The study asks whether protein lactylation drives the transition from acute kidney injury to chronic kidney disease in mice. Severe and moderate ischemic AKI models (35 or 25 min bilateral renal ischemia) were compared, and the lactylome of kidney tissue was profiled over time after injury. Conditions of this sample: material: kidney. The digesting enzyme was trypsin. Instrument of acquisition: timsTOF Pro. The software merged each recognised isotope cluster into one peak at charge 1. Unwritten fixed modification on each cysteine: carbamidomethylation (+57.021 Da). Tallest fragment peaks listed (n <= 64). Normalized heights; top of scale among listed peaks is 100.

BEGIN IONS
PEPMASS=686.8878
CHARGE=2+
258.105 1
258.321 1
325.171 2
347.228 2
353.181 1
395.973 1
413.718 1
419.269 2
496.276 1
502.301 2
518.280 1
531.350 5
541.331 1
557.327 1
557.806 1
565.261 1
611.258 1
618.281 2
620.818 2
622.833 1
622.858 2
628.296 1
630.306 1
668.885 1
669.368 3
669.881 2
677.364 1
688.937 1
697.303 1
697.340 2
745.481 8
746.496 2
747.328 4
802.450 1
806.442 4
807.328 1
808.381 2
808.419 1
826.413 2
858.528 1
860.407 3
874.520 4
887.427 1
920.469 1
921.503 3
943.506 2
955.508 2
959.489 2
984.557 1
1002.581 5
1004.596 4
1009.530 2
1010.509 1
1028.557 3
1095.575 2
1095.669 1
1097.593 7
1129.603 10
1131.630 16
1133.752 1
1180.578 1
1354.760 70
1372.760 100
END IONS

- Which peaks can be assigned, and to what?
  [(347.23, "y3+"), (353.18, "b3-H2O+"), (531.35, "y5+"), (557.81, "y9-NH3++"), (622.86, "y10++"), (628.30, "b5+"), (745.48, "y6+"), (874.52, "y7+"), (955.51, "b7+"), (1002.58, "y8+"), (1095.58, "b9-H2O+"), (1131.63, "y9+"), (1372.76, "precursor+")]

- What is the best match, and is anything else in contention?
  QIEQEK[hydroxyisobutyryl]LASLK [probable]